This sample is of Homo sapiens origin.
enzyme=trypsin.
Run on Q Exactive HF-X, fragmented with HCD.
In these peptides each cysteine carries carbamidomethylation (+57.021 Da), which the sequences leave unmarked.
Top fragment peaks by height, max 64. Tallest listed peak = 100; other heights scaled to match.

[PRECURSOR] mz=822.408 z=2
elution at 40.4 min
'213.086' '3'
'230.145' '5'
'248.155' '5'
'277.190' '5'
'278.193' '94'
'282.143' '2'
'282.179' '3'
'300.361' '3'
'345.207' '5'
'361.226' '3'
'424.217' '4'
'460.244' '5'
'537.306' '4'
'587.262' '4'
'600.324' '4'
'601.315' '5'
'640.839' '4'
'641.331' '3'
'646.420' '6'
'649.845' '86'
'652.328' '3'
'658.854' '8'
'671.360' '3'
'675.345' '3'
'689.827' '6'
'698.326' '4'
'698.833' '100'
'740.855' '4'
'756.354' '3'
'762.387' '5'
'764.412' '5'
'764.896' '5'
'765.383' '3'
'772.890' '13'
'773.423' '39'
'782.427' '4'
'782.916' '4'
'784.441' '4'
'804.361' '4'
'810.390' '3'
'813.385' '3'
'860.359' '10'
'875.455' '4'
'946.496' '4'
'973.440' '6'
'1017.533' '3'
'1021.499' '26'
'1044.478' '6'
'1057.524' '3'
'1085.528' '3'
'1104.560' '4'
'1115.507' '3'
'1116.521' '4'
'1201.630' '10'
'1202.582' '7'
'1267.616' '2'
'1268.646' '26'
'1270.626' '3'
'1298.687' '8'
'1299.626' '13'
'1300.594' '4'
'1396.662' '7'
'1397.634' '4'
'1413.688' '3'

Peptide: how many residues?
Its length is 16 residues.

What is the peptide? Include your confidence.
K(+4.03)DPPSAALSGEGAT(+79.97)PR(+6.02), secure

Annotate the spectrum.
278.193,y2
587.262,y5
860.359,y8
973.440,y9
1044.478,y10
1115.507,y11
1299.626,y13
1396.662,y14
698.833,y14++
756.354,y15++
248.155,b2
345.207,b3
600.324,b6
671.360,b7
784.441,b8
361.226,y3-H3PO4
675.345,y7-H3PO4
762.387,y8-H3PO4
875.455,y9-H3PO4
946.496,y10-H3PO4
1017.533,y11-H3PO4
1104.560,y12-H3PO4
1201.630,y13-H3PO4
601.315,y13-H3PO4++
1298.687,y14-H3PO4
649.845,y14-H3PO4++
689.827,y14-H2O++
1413.688,y15-H3PO4
230.145,b2-H2O
1268.646,b14-H3PO4
773.423,precursor-H3PO4++
813.385,precursor-H2O++
213.086,internal DP
282.143,internal PPS
424.217,internal PPSAA
537.306,internal PPSAAL

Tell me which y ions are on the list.
y2, y5, y8, y9, y10, y11, y13, y14 and y15.

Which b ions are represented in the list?
b2, b3, b6, b7 and b8.